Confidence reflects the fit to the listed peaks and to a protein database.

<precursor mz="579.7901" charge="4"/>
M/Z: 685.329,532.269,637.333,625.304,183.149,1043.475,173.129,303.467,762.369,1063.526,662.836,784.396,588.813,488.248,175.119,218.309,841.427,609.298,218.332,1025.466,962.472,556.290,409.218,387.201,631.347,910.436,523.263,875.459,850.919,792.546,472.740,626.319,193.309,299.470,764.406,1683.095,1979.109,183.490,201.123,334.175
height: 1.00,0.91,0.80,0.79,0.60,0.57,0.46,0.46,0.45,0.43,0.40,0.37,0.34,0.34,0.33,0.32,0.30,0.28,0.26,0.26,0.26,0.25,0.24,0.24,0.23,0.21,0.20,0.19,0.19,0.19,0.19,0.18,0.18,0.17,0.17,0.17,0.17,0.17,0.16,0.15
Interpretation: SALHFEVGSDPITSLHHTPDR (prob. 99%)
Chemical formula: C101H154N30O33
Precursor mass error: +0.8 ppm
Explained intensity: 68%
Source protein: IP10750p (betaG, Q1WWB7)
Species: Drosophila melanogaster
Fragment ions:
y(1) 175.119
y(3) 387.201
y(4) 488.248
y(5) 625.304
y(6) 762.369
y(7) 875.459
y(8) 962.472
y(9) 1063.526
y(9)(2+) 532.269
y(10)(2+) 588.813
y(11)(2+) 637.333
b(4) 409.218
b(5) 556.290
b(6) 685.329
b(7) 784.396
b(8) 841.427
b(10) 1043.475
y(8)-18(2+) 472.740
y(9)-18(2+) 523.263
b(9)-18 910.436
b(10)-18 1025.466
int. SL-28 173.129
int. SL 201.123

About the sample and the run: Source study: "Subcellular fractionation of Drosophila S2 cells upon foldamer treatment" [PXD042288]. Organism(s): Drosophila melanogaster. Sample details: material: cultured cells; medium: Schneider's Drosophila medium; time: 48 h. Proteins were cut into peptides with trypsin. For these measurements the instrument was Q Exactive HF and fragmentation was done by HCD.